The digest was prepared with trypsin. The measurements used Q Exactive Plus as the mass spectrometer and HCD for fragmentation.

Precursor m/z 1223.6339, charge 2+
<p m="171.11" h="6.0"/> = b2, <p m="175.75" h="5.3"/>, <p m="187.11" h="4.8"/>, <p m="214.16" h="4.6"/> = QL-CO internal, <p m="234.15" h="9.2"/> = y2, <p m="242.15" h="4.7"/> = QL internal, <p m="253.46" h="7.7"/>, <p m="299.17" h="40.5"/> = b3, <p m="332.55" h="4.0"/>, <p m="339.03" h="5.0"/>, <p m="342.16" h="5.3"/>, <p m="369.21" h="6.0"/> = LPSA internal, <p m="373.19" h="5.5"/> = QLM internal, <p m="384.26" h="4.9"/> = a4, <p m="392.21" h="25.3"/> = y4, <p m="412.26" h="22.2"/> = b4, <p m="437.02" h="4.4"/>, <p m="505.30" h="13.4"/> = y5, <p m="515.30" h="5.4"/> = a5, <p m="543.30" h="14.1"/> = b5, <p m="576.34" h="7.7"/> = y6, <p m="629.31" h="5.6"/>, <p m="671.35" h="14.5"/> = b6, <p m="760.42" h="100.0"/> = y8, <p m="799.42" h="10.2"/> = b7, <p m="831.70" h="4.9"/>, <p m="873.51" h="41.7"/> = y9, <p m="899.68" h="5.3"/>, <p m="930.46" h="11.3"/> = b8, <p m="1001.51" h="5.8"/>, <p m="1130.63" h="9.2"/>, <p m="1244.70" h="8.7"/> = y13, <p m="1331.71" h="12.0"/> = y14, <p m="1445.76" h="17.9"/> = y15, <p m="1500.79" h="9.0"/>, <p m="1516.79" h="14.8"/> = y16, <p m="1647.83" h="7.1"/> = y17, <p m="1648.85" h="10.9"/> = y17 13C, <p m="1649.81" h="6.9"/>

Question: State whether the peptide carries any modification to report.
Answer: No, none.

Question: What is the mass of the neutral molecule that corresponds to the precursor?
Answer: 2445.253 Da, obtained as 2 × (m/z − 1.00728).

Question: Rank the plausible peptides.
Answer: {"AVQLMQQMANSNGSILPSALSASK": "almost certain"}

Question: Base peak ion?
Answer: That's y8 at m/z 760.42, in other words the last 8 residues (PSALSASK), charge 1+.